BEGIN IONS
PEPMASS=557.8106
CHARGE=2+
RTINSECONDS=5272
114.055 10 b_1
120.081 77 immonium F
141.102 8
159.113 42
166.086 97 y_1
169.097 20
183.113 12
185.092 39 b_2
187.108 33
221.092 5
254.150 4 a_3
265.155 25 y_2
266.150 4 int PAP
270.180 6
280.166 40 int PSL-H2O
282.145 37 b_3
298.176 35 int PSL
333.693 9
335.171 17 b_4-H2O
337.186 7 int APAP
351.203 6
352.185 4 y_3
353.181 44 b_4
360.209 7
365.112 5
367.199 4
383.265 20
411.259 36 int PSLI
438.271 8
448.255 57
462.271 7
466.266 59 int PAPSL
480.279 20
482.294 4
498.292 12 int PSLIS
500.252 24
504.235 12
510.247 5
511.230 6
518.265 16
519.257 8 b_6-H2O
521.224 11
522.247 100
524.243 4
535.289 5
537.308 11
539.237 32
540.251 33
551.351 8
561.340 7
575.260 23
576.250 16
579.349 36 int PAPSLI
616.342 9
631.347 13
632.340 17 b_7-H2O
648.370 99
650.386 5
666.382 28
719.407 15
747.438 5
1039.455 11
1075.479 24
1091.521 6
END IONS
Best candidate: [Acetyl]-AAPAPSLISVF
Est. probability: 99%
Runners-up: none close
Molecular formula: C53H83N11O15 | Calculated mass: 1113.6070 Da | Backbone bonds with an ion: 7 of 10 | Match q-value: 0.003 | Observed mass: 1113.607 Da | Order taken from the database: P5-I8

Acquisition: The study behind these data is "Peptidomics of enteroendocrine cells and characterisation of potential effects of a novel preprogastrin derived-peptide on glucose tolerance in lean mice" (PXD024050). The sample was taken from Mus musculus. The peptides were not produced by a protease digestion step. Measured on Q Exactive.